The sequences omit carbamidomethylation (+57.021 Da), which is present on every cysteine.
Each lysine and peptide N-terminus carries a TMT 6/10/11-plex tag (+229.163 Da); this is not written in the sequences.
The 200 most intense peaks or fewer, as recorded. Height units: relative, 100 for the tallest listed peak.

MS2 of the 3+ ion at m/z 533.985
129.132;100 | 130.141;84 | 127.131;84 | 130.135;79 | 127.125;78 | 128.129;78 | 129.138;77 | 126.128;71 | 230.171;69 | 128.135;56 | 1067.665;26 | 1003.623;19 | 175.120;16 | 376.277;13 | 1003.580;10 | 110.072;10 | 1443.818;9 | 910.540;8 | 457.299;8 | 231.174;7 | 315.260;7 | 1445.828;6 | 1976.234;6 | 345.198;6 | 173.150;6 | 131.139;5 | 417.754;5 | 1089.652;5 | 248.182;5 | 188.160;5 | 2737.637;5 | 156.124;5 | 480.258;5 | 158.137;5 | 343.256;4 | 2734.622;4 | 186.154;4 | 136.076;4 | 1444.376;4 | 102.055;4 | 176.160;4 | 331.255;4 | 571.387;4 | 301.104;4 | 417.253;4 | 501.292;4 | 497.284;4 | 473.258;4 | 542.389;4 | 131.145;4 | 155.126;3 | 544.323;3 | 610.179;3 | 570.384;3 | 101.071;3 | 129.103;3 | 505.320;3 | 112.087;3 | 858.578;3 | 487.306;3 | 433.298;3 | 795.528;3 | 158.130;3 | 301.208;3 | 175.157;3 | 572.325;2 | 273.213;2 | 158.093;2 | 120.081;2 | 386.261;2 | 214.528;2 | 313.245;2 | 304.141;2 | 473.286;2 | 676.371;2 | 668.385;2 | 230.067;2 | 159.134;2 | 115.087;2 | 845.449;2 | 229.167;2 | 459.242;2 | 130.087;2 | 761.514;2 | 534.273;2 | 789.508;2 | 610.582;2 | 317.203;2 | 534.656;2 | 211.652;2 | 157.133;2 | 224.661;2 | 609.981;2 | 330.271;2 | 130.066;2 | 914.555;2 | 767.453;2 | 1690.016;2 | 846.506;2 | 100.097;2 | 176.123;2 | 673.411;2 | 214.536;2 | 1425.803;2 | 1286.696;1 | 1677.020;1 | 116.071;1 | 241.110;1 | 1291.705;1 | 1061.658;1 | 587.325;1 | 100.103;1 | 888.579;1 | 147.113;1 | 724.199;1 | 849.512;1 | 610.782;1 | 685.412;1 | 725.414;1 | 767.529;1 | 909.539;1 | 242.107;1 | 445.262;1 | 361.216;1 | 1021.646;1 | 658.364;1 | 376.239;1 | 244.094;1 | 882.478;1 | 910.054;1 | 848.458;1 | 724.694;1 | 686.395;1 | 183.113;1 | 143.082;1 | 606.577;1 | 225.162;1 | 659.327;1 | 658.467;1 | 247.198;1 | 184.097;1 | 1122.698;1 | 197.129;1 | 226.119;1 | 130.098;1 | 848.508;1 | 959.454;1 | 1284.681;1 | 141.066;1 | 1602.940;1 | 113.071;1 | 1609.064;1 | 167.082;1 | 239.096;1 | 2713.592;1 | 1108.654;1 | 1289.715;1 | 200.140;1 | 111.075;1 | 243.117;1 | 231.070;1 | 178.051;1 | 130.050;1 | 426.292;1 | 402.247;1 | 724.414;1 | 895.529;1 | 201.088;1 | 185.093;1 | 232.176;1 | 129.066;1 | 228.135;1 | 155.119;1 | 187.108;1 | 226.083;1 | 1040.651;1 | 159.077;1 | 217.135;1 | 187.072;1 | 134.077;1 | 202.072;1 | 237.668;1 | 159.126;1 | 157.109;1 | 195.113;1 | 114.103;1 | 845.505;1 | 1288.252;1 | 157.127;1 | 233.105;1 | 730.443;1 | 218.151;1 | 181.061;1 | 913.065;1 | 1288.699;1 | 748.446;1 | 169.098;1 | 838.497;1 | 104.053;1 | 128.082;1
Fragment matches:
102.055 → Imm-E
104.053 → Imm-M
126.128 → reporter ion
127.125 → reporter ion
127.131 → reporter ion
128.129 → reporter ion
128.135 → reporter ion
129.132 → reporter ion
129.138 → reporter ion
130.135 → reporter ion
130.141 → reporter ion
131.139 → reporter ion
131.145 → reporter ion
136.076 → Imm-Y
230.171 → whole tag
231.174 → whole tag isotope
232.176 → whole tag 2nd isotope
361.216 → b(1)
376.277 → y(1)
417.253 → b(3)++
487.306 → y(2)-H2O
505.320 → y(2)
668.385 → y(3)
767.453 → y(4)
882.478 → y(5)
914.555 → b(4)-H2O
Proposed sequence: MKDVYEK
Posterior probability: 0.90
Alternative assignments: none
PTMs: only the fixed ones; Formula: C64[13C]12H125N12[15N]3O19S; Matched intensity: 67%; Backbone bonds with an ion: 6 of 6; Observed mass: 1598.933 Da; Order not shown by the fragments: none

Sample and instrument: The sample derives from Homo sapiens. The sample: strain: iPSC line with NKX2-1 GFP and SFTPC tdTomato reporters; material: iPSC-derived alveolar epithelial type 2 cells; genotype: doxycycline-inducible KRAS G12D in AAVS1; extract: whole proteome; tmt mix: doxycycline vs vehicle. Digestion enzyme: trypsin. Mass spectrometer: Q Exactive HF-X. Note that fragments of known charge are reported as if singly charged.